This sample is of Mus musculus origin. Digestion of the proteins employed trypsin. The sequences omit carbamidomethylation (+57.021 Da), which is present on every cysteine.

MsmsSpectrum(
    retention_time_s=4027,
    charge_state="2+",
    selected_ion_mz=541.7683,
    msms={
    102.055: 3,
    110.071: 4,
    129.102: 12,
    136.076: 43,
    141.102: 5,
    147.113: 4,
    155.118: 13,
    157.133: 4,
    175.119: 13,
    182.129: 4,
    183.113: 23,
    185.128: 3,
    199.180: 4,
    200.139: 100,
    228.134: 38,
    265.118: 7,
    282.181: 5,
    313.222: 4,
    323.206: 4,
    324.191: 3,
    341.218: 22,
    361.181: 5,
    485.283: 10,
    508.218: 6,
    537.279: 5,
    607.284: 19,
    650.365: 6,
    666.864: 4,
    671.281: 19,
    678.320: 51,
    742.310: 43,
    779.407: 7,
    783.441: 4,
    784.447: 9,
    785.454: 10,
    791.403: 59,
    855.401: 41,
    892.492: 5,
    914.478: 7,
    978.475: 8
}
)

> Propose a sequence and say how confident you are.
{"NLLAYM(ox)GER": "99%"}

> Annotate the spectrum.
102.06 -> immonium E; 136.08 -> immonium Y; 157.13 -> int LA-CO; 175.12 -> y1; 185.13 -> int LA; 200.14 -> a2; 228.13 -> b2; 313.22 -> a3; 323.21 -> b3-H2O; 324.19 -> b3-NH3; 341.22 -> b3; 361.18 -> y3; 508.22 -> y4; 607.28 -> y5-CH4SO; 671.28 -> y5; 678.32 -> y6-CH4SO; 791.40 -> y7-CH4SO; 855.40 -> y7

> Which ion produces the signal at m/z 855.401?
Identity of m/z 855.401: y7 - the last 7 residues (LAYMGER), charge 1+.